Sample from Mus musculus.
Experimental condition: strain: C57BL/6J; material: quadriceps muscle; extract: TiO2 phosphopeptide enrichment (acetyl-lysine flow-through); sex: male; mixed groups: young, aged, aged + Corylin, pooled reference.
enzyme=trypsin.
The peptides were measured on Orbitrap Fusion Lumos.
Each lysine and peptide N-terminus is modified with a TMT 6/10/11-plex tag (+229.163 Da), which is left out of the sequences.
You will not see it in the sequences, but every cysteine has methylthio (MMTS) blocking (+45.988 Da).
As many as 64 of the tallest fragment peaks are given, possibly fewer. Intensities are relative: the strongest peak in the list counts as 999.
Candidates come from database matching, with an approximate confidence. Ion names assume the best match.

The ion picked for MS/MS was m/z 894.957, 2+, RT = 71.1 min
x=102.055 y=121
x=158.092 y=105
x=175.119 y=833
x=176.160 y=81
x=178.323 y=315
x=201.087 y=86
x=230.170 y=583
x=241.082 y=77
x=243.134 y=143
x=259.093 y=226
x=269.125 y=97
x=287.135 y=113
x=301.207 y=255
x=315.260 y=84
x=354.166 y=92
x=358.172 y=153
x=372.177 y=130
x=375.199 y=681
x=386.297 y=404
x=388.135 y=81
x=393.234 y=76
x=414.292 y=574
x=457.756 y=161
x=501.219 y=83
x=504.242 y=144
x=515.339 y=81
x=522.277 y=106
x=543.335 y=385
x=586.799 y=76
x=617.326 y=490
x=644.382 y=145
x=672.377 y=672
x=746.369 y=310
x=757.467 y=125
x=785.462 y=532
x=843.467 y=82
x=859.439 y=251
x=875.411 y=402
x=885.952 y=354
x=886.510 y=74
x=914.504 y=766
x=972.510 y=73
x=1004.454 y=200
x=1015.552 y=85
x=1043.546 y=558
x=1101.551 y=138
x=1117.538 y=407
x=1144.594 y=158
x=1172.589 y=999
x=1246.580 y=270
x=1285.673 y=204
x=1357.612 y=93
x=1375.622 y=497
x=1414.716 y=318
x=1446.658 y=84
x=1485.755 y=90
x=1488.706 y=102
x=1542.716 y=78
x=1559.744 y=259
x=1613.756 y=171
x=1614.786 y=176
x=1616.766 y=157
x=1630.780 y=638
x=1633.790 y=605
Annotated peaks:
m/z 375.199: y3
m/z 1446.658: y12
m/z 843.467: b5
m/z 972.510: b6
m/z 1101.551: b7
m/z 1414.716: b10
m/z 358.172: y3-NH3
m/z 315.260: a1
m/z 885.952: parent-H2O^2
m/z 102.055: E immonium
m/z 230.170: intact tag
Proposed sequence: IEELEEEIEAERA, probability 0.35; IEELEEEIAEERA, probability 0.20; LLEEEATTYTFSR, probability 0.05